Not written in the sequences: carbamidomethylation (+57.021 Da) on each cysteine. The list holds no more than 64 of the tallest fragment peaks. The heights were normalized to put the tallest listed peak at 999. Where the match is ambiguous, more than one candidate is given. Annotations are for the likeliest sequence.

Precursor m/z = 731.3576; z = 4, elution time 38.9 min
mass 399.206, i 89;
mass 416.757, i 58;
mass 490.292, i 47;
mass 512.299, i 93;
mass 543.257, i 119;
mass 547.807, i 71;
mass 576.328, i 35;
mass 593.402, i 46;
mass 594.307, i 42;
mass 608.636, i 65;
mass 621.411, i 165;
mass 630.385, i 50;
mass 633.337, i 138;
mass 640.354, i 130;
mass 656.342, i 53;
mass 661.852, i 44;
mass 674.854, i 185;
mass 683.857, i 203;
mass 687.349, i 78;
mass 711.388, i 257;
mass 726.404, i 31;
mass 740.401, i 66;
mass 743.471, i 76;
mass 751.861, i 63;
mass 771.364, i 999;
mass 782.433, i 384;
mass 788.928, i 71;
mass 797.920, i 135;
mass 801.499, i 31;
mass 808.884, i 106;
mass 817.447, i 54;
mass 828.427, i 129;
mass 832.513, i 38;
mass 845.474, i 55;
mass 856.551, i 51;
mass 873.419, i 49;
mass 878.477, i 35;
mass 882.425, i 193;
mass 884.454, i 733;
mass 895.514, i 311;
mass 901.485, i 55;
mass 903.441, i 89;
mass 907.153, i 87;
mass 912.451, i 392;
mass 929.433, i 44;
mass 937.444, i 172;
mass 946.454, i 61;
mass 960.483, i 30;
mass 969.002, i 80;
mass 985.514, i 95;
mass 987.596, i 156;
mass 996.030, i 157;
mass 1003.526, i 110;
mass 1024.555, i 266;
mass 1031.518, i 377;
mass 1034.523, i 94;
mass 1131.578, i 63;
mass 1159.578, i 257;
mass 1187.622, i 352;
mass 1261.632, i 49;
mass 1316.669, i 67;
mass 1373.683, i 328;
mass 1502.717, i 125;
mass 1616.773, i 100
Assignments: 399.206 y3; 512.299 y4; 640.354 y5; 711.388 y6; 782.433 y7; 895.514 y8; 1024.555 y9; 1187.622 y10; 594.307 y10²⁺; 1316.669 y11; 1373.683 y12; 687.349 y12²⁺; 1502.717 y13; 751.861 y13²⁺; 1616.773 y14; 808.884 y14²⁺; 882.425 y15²⁺; 946.454 y16²⁺; 543.257 b5; 656.342 b6; 771.364 b7; 884.454 b8; 1031.518 b9; 1159.578 b10; 878.477 y8-NH3; 873.419 y15-H2O²⁺; 937.444 y16-H2O²⁺; 1003.526 a9; 1131.578 a10
Best match: ARAEDLDLFQFNEGEYELAAQLHSR 0.99
Share of listed intensity explained: 65%
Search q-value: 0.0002
Measured neutral mass: 2921.401 Da

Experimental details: The sample material stems from Arabidopsis thaliana. Sample conditions: material: rosette leaf, StrepTactin affinity eluate. Digestion of the proteins employed trypsin. Instrument for these spectra: Q Exactive.